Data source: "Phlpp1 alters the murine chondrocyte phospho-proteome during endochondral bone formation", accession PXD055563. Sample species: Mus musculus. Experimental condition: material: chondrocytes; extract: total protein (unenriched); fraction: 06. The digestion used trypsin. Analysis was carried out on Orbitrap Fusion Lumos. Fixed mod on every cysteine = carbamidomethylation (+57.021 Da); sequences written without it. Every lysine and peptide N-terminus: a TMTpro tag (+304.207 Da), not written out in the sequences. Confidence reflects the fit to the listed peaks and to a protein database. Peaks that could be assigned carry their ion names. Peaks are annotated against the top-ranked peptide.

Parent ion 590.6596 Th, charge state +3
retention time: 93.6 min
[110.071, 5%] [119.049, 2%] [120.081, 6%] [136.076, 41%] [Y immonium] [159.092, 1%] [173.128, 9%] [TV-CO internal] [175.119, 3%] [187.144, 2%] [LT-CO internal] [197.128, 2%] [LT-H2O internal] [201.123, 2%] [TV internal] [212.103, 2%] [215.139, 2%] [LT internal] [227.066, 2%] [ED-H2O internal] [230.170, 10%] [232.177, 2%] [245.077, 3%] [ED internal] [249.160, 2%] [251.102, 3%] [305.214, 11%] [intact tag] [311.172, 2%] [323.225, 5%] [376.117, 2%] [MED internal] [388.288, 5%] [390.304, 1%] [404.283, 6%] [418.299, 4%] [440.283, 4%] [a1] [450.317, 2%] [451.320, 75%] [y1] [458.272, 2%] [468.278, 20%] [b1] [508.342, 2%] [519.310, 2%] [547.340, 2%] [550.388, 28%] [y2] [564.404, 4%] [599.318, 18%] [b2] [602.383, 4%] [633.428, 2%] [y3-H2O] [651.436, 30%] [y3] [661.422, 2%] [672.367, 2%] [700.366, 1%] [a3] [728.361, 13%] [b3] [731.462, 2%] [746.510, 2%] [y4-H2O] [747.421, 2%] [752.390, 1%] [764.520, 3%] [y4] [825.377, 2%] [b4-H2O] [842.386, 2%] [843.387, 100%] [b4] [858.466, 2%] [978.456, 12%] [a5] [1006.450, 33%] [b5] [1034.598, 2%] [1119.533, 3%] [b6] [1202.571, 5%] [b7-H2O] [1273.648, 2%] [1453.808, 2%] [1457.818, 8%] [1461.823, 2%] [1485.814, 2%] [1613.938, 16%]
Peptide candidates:
1) YMEDYLTVK [almost certain, 99%]
PTMs: only the fixed ones | Calculated monoisotopic mass: 1768.9567 Da | Precursor error: +0.2 ppm | Matched intensity: 78% | Backbone bonds with an ion: 8 of 8 | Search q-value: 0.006 | Protein match: Protein arginine N-methyltransferase 1 (Prmt1, Q9JIF0) | Location: 318-326 | Precursor neutral mass: 1768.957 Da